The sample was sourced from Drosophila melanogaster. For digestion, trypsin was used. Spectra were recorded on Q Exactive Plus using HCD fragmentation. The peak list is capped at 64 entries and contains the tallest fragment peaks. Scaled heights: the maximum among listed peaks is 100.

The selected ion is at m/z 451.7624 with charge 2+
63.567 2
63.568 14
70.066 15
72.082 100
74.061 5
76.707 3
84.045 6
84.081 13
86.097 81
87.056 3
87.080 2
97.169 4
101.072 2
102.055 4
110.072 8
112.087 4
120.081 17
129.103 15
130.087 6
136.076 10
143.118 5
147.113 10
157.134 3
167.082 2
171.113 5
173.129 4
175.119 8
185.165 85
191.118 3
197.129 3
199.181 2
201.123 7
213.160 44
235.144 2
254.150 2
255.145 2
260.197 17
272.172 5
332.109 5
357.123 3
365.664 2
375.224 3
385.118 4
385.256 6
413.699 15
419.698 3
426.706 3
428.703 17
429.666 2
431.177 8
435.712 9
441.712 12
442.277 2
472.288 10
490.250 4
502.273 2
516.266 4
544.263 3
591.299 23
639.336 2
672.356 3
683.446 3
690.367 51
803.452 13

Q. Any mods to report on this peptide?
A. No modification to report.

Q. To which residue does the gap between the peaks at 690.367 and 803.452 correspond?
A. Spacing 113.085 -> leucine or isoleucine (L/I), residue mass 113.084.

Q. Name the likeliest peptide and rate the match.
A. VLVTDDIK
P(correct): 99%
Other possibilities: n/a

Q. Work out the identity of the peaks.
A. y1 (147.113), y2 (260.197), y3 (375.224), y4 (490.250), y5 (591.299), y6 (690.367), y7 (803.452), b2 (213.160), y1-18 (129.103), y1-17 (130.087), y6-18 (672.356), a2 (185.165), int VT-28 (173.129), int VT (201.123), int TDD (332.109), int VTDD (431.177), V immonium (72.082), T immonium (74.061), K-17 immonium (84.081), L/I immonium (86.097)

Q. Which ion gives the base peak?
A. That's V immonium at m/z 72.082, in other words the immonium ion of valine.